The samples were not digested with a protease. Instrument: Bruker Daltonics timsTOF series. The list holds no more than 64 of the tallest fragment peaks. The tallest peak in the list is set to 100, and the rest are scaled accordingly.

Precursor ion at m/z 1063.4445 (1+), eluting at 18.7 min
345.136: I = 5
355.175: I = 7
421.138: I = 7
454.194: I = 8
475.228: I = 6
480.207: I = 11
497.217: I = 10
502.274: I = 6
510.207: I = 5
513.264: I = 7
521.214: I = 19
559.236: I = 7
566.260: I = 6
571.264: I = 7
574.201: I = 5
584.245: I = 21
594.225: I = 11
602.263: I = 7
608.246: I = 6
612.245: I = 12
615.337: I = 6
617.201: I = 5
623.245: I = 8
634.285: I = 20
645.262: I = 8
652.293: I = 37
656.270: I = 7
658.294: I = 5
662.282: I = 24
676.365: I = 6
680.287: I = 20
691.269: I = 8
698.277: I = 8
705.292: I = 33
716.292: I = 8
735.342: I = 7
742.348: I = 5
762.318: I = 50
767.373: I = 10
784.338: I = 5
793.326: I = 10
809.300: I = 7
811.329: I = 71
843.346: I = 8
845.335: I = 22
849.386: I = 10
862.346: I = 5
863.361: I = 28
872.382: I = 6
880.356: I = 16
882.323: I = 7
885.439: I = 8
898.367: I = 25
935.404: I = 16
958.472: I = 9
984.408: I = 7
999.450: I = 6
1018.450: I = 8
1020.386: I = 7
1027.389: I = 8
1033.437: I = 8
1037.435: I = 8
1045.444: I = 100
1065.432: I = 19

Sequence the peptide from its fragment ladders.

Neutral mass 1062.437 Da (precursor m/z 1063.4445, 1+).

The y series is read from the C-terminus and starts from water plus a proton (19.018):
y(n) 521.214: +502.196 = an unassigned stretch
y(n) 608.246: +87.032 = S
y(n) 705.292: +97.046 = P
y(n) 762.318: +57.026 = G
y(n) 863.361: +101.043 = T
Taking the last y ion from MH+ leaves 200.08 = possibly A + E

b series, read from the N-terminus, beginning at a proton (1.007):
b(n) 680.287: +679.280 = an unassigned stretch
b(n) 811.329: +131.042 = M
b(n) 898.367: +87.038 = S
Beyond the last b ion, up to the whole peptide (MH+, less water): 147.07 = F

Joining the ladders at b 680.287 and y 521.214: 137.05 = H

That gives <200.08>TGPSHMSF; these steps do not settle the rest.

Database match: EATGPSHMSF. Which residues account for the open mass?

- EA: calculated 200.080, observed 200.08
Whole peptide: calculated 1062.444 Da, measured 1062.437.

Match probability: 0.99
Annotation:
521.214: y4
608.246: y5
652.293: a7
662.282: b7-H2O
680.287: b7
705.292: y6
762.318: y7
793.326: b8-H2O
811.329: b8
845.335: y8-H2O
863.361: y8
880.356: b9-H2O
898.367: b9
1045.444: precursor-H2O